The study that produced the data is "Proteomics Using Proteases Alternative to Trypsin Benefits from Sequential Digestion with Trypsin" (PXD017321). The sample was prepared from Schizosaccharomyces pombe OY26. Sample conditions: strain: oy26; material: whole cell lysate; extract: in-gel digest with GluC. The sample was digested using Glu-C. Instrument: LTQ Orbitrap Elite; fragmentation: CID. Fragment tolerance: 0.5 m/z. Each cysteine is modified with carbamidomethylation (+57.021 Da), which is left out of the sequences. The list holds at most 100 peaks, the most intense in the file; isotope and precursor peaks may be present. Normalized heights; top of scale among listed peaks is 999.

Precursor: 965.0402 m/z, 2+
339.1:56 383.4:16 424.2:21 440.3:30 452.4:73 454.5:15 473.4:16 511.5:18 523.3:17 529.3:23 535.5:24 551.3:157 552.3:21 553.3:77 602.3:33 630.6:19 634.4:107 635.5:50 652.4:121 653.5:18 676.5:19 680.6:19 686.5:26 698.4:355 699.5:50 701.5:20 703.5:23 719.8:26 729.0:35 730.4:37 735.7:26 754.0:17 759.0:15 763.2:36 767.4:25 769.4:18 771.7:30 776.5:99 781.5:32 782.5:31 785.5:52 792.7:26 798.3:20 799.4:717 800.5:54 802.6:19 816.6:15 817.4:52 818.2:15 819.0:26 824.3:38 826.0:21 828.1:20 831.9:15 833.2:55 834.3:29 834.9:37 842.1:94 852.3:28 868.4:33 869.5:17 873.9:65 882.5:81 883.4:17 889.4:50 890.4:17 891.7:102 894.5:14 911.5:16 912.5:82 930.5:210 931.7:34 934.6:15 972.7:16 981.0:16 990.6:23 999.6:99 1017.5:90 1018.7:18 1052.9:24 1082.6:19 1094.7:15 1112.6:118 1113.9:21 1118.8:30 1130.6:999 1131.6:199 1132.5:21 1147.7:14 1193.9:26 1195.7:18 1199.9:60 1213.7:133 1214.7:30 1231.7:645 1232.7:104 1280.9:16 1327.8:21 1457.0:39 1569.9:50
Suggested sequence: LQSMAAKSLSLTPQILVE
P(correct): 99%
PTMs: none
Precursor mass error: +0.3 ppm
Matched intensity: 65%
Bonds covered: 10 of 17
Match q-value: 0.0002
Protein match: Carbamoyl phosphate synthase arginine-specific large chain, mitochondrial (arg4, O94313)
Stretches of unproven order: L1-A6, P13-I15
Ion assignments: 698.4 y6, 799.4 y7 +T, 999.6 y9 +SL, 1112.6 y10 +L, 1327.8 y12 +KS, 602.3 b6, 730.4 b7 +K, 817.4 b8 +S, 930.5 b9 +L, 1017.5 b10 +S, 1130.6 b11 +L, 1231.7 b12 +T, 1569.9 b15 +PQI, 842.1 b16^2+ +L, 891.7 b17^2+ +V, 781.5 y7-H2O, 1213.7 b12-H2O, 776.5 b15-H2O^2+, 882.5 b17-H2O^2+, 912.5 y8 or b9-H2O, 699.5 y6 iso1, 1018.7 b10 iso1, 1131.6 b11 iso1, 1232.7 b12 iso1